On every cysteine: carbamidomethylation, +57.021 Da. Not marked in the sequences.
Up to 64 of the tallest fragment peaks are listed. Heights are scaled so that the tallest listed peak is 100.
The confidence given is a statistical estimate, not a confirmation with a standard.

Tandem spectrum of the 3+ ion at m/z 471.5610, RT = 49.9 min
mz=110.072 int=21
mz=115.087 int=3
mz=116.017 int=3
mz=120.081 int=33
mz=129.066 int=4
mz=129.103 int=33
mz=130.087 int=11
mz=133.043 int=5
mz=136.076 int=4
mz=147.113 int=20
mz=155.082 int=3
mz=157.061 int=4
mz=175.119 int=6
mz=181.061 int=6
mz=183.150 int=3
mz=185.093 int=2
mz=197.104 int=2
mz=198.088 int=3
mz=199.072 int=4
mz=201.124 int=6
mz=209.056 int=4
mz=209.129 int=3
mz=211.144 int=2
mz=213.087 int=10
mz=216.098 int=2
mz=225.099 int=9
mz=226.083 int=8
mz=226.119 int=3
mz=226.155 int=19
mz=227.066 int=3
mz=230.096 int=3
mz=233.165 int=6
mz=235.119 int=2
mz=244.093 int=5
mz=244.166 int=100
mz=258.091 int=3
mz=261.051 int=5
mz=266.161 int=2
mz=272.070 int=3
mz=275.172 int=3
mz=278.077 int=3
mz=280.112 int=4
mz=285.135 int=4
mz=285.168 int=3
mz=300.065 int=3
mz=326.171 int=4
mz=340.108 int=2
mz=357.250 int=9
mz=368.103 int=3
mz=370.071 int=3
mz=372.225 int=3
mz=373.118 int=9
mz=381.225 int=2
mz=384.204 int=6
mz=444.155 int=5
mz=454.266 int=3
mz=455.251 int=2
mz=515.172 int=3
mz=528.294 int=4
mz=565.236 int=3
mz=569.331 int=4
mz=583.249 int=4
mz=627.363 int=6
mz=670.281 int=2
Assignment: ENPCDAVVFHPK (0.99)
Modified residues: only the fixed ones
Formula: C62H93N17O19S
Precursor mass error: +4.1 ppm
Matched intensity: 65%
Bonds covered: 6 of 11
From protein: Porphobilinogen deaminase (Hmbs, P22907)
Measured neutral mass: 1411.661 Da
Residues the ladder does not order: E1-N2, P3-V7
Fragment matches: 147.113 y1, 244.166 y2, 381.225 y3, 528.294 y4, 627.363 y5, 244.093 b2, 129.103 y1-H2O, 130.087 y1-NH3, 226.155 y2-H2O, 226.083 b2-H2O, 227.066 b2-NH3, 216.098 a2, 230.096 int(PC-CO), 235.119 int(HP), 258.091 int(PC), 285.135 int(FH), 373.118 int(PCD), 384.204 int(VFH), 444.155 int(PCDA), 110.072 H immonium, 120.081 F immonium, 133.043 C(cam) immonium

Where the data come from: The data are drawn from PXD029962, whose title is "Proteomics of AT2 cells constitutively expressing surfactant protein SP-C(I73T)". The sample was sourced from Mus musculus. Experimental condition: strain: C57BL/6J; material: isolated lung alveolar type 2 cells; genotype: wild type (WT/CreERT). Cleaved with trypsin. MS2 spectra: HCD, acquired on Q Exactive HF.